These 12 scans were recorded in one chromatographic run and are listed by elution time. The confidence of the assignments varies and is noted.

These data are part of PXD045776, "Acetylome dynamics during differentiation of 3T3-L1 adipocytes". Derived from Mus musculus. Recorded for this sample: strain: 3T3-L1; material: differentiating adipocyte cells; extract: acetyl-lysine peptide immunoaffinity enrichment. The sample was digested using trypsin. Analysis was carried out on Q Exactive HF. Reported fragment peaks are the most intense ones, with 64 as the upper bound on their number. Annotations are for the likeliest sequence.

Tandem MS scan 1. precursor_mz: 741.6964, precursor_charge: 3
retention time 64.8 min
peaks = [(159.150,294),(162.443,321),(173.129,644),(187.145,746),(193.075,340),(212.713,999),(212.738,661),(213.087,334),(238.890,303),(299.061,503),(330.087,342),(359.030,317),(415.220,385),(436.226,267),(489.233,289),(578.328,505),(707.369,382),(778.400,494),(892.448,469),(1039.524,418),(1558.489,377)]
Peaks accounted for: 578.328: y4; 707.369: y5 +E; 778.400: y6 +A; 892.448: y7 +N; 1039.524: y8 +F
Ranked matches:
  VPDGKPENEFAFNAEFK(ac)NK 85%
  VPDGKPENEFAFNAEFKNK(ac) 5%
Same sequence; the site is what is uncertain.
Matched intensity: 24%
Source protein: Inorganic pyrophosphatase (Ppa1, Q9D819)
Protein positions: 195-213

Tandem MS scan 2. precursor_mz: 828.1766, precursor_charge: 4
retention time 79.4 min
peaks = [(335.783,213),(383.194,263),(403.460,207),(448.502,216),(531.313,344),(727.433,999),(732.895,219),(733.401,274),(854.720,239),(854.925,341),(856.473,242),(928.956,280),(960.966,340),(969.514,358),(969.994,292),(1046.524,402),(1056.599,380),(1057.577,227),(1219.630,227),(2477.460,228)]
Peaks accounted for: 531.313: y5; 727.433: y7 +PV; 856.473: y8 +E; 1056.599: y10 +SL; 732.895: b14^2; 854.925: b16^2 +PM(ox); 960.966: b18^2 +PD; 383.194: internal PDK(ac); 733.401: b14^2 isotope
Ranked matches:
  SVVLM(ox)SHLGRPDGVPM(ox)PDK(ac)YSLEPVAAELK 60%

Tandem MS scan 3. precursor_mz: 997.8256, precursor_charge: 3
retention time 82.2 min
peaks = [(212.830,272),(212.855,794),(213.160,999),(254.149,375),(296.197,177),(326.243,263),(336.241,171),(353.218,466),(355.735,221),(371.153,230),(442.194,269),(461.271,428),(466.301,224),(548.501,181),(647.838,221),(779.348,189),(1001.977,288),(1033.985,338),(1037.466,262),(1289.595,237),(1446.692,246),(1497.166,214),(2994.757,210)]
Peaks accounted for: 461.271: y4; 1033.985: y17^2; 1446.692: y26^2; 213.160: b2 +VI; 326.243: b3 +I; 466.301: b5-H2O; 371.153: internal PSAD; 442.194: internal PSADA
Ranked matches:
  VIISAPSADAPMFVM(ox)GVNHEK(ac)YDNSLK 35%
  VIISAPSADAPM(ox)FVMGVNHEK(ac)YDNSLK 25%
Same sequence; the site is what is uncertain.

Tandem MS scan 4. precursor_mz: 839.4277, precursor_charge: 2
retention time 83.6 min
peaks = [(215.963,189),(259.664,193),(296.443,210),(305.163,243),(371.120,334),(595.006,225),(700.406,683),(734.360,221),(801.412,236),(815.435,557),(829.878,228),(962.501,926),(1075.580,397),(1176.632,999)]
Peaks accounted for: 700.406: y5; 815.435: y6 +D; 962.501: y7 +F; 1075.580: y8 +L; 1176.632: y9 +T; 371.120: b4-H2O
Ranked matches:
  DADSITLFDVQQK(ac)R 90%
Matched intensity: 69%
Source protein: Coatomer subunit alpha (Copa, Q8CIE6)
Protein positions: 468-481

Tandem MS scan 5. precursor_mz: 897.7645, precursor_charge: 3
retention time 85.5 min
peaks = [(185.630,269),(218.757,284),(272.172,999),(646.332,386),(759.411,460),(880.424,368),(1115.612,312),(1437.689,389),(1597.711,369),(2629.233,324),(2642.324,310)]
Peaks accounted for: 272.172: y2 +PR; 646.332: y5 +C(cam)TI; 759.411: y6 +L; 1437.689: y11; 1597.711: y12 +C(cam); 880.424: b7
Ranked matches:
  KYEFSPQTLC(cam)C(cam)YGK(ac)QLC(cam)TIPR 90%
Matched intensity: 66%

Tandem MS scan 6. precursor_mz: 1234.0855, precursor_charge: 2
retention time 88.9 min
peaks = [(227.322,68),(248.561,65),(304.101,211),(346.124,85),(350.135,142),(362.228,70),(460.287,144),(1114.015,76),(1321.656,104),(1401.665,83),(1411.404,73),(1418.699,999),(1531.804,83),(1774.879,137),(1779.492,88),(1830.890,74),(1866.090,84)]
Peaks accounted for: 460.287: y4; 1321.656: y11; 1418.699: y12 +P; 1531.804: y13 +L; 1774.879: y15 +DQ; 350.135: b3 +YAD; 1401.665: y12-NH3; 346.124: internal TED
Ranked matches:
  YADLTEDQLPSC(cam)ESLK(ac)DTIAR 90%
Matched intensity: 69%
Source protein: Phosphoglycerate mutase 1 (Pgam1, Q9DBJ1)
Protein positions: 142-162

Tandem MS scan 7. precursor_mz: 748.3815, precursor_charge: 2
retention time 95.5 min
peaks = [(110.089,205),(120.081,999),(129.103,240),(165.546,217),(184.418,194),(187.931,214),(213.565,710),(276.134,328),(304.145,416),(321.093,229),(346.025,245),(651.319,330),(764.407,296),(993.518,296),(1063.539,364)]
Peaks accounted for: 651.319: y6; 764.407: y7 +L; 1063.539: y10 +ALD; 120.081: Imm-F
Ranked matches:
  GDFLALDLGGTNFR 60%

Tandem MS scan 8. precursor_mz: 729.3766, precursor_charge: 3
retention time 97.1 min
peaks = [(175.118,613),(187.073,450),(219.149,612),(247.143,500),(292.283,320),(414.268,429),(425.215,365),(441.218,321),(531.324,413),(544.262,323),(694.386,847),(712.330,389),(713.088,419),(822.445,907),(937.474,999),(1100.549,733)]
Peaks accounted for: 175.118: y1 +R; 531.324: y4 +K(ac)VS; 694.386: y5 +Y; 822.445: y7 +GA; 937.474: y8 +D; 247.143: b2 +VF; 219.149: a2; 187.073: internal GE
Ranked matches:
  VFLLGEEVAQYDGAYK(ac)VSR 90%
Matched intensity: 62%
Source protein: Pyruvate dehydrogenase E1 component subunit beta, mitochondrial (Pdhb, Q9D051)
Protein positions: 53-71

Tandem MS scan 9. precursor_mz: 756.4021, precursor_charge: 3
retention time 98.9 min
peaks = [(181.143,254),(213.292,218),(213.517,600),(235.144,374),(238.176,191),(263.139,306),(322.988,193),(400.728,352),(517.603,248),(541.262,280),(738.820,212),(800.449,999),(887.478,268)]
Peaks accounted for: 800.449: y7; 400.728: y7^2; 887.478: y8 +S; 263.139: b2 +YV; 235.144: a2; 541.262: internal PSAK(ac)D
Ranked matches:
  YVASYLLAALGGNSSPSAK(ac)DIK 35%
  YVASYLLAALGGNSSPSAKDIK(ac) 20%
Same sequence; the site is what is uncertain.

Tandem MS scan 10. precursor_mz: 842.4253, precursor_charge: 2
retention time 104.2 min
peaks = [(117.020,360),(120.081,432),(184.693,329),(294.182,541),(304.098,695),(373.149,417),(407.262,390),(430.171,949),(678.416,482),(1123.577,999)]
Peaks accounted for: 294.182: y2 +FK; 407.262: y3 +I; 678.416: y5 +TK(ac); 1123.577: y9; 373.149: b3-H2O; 430.171: b4-H2O; 120.081: Imm-F
Ranked matches:
  EFNGLGDC(cam)LTK(ac)IFK 90%
Matched intensity: 75%
Source protein: ADP/ATP translocase 1 (Slc25a4, P48962)
Protein positions: 153-166

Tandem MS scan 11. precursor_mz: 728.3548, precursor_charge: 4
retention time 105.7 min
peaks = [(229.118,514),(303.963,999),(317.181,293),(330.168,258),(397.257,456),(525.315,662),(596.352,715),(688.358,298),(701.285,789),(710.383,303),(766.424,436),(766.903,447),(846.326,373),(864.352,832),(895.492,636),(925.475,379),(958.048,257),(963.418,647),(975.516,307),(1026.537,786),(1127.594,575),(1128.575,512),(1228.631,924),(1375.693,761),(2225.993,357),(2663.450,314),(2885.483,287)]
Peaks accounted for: 397.257: y3 +HLK; 525.315: y5 +GA; 596.352: y6 +A; 895.492: y8 +EK(ac); 1026.537: y9 +M; 1127.594: y10 +T; 1228.631: y11 +T; 1375.693: y12 +F; 688.358: y12^2; 701.285: b7; 864.352: b8 +Y; 963.418: b9 +V; 846.326: b8-H2O; 229.118: internal VE
Ranked matches:
  WGEAGAEYVVESTGVFTTMEK(ac)AGAHLK 90%
Matched intensity: 64%

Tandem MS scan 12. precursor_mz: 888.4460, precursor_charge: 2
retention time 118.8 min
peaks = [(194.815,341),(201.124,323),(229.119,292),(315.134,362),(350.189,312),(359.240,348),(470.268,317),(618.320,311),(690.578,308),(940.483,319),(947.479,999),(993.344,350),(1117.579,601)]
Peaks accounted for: 359.240: y3 +LAR; 618.320: y6 +SGD; 947.479: y9 +SEI; 1117.579: y10 +K(ac); 229.119: b2 +DL; 201.124: a2
Ranked matches:
  DLMADLK(ac)SEISGDLAR 90%
Matched intensity: 55%